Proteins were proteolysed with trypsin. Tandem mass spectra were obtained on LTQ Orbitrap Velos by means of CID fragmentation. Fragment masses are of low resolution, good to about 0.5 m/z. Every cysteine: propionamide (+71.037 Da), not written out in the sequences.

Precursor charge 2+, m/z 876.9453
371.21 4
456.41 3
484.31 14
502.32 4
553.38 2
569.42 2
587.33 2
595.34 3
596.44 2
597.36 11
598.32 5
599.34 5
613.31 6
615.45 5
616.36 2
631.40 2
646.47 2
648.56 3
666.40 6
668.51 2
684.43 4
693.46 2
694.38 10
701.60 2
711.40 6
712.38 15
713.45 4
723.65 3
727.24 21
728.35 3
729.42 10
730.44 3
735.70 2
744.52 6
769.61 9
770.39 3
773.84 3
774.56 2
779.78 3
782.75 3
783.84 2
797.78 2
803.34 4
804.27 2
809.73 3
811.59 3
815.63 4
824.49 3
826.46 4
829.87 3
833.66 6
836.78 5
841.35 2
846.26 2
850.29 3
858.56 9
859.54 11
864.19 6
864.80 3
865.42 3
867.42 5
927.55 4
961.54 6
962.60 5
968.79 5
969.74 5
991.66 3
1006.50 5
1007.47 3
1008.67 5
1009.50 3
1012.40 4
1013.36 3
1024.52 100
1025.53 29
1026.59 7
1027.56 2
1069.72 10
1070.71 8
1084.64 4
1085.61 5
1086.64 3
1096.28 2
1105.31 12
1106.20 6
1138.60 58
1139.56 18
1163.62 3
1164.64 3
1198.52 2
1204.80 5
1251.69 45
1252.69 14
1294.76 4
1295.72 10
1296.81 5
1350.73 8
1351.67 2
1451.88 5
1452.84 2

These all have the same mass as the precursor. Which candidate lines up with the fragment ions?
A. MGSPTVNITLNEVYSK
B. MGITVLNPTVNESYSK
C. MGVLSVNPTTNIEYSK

B, peptide MGITVLNPTVNESYSK. The b and y ion matches total 2 for A, 17 for B and 4 for C.

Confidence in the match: very high
Ions assigned:
mz,ion
613.31,y5
727.24,y6
1024.52,y9
1138.60,y10
1251.69,y11
1350.73,y12
502.32,b5
615.45,b6
729.42,b7
595.34,y5-18
1006.50,y9-18
597.36,b6-18
711.40,b7-18
712.38,b7-17
1008.67,b10-18
587.33,a6
484.31,y4 or b5-18
598.32,b6-18 iso1
616.36,b6 iso1
713.45,b7-17 iso1
728.35,y6 iso1
730.44,b7 iso1
1025.53,y9 iso1
1139.56,y10 iso1
1351.67,y12 iso1